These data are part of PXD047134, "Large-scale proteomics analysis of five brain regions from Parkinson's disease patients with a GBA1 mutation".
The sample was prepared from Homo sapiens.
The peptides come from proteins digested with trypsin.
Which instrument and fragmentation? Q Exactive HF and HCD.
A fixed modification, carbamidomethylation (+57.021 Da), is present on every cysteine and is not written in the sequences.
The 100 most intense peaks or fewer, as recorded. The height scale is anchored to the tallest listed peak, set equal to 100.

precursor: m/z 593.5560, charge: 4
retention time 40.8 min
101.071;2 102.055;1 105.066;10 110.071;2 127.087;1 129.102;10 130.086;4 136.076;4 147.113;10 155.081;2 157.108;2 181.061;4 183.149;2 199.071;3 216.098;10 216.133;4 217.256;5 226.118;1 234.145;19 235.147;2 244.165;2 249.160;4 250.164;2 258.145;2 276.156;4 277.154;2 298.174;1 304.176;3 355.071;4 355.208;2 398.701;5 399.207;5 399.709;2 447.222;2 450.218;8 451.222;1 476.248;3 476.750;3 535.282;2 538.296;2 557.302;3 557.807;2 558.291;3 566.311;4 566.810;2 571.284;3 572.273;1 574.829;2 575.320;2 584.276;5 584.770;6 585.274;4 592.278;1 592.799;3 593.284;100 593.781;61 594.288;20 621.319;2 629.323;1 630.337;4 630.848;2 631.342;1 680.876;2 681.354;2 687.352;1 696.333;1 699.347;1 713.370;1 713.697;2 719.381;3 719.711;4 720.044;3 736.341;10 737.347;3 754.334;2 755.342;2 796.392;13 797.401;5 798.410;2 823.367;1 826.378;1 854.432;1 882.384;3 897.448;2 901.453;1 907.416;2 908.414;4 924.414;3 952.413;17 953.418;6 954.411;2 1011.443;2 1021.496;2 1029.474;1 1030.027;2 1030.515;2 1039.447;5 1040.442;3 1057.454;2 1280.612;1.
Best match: SQPPGTGKPIQGPTQTPQTDHAK - good
Modified residues: none; Molecular formula: C101H163N31O35; Mass error: +0.9 ppm; Explained intensity: 18%; Backbone bonds with an ion: 9 of 22; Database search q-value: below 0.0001
Explained peaks: 147.113 = y1 | 355.208 = y3 | 571.284 = y5 | 699.347 = y6 | 796.392 = y7 | 398.701 = y7^2 | 897.448 = y8 | 1280.612 = y12 | 1030.027 = y20^2 | 719.381 = y21^3 | 216.098 = b2 | 129.102 = y1-H2O | 130.086 = y1-NH3 | 696.333 = y13-NH3^2 | 199.071 = b2-NH3 | 538.296 = int(PPGTGK) | 101.071 = imm. Q | 110.071 = imm. H | 719.711 = y21^3 iso1 | 720.044 = y21^3 iso2 | 797.401 = y7 iso1 | 798.410 = y7 iso2
Looks chimeric with: RFPGYDSESK/2 at m/z 593.28, with 234.145 = y2 | 304.176 = b2 | 450.218 = y4 | 736.341 = b6 | 882.384 = y8 | 952.413 = b8 | 1039.447 = b9